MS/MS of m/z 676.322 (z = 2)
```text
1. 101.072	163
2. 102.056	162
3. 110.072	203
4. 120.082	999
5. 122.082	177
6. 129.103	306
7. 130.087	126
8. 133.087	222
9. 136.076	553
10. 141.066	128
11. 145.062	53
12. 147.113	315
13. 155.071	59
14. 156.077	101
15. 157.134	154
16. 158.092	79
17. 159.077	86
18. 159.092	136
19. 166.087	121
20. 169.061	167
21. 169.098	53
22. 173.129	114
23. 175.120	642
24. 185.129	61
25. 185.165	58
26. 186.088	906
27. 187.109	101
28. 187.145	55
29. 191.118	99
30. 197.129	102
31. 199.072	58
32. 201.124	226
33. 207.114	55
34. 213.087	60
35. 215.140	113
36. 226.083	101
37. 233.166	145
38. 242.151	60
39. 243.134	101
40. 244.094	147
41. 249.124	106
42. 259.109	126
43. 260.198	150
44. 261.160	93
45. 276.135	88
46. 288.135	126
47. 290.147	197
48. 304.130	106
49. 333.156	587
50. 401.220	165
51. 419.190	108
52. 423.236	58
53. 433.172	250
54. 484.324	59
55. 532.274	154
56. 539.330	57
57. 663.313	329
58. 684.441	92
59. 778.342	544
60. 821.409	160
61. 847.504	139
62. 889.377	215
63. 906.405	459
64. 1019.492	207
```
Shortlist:
1. ANFLQN[Deamidated]MIEDR - confident
Monoisotopic mass: 1350.6238 Da
Intensity explained: 54%
Species: Homo sapiens
Peak annotations: immonium F at 120.082, b2 at 186.088, y1 at 175.120, b3 at 333.156, y6 at 778.342, y7 at 906.405, y5 at 663.313, y7-NH3 at 889.377, y8 at 1019.492, y2 at 290.147, b2-NH3 at 169.061, immonium Q at 101.072, immonium E at 102.056, y4 at 532.274, int(QN[Deamidated]) at 244.094, int(FL-CO) at 233.166, int(IE-CO) at 215.140, y3 at 419.190, int(IE) at 243.134, int(FL) at 261.160, a2 at 158.092, int(LQ) at 242.151

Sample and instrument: Material from Homo sapiens was analysed. Recorded for this sample: method: Q Exactive, LC-MS/MS. Enzymatic digestion was performed using trypsin. Fragmentation technique: HCD.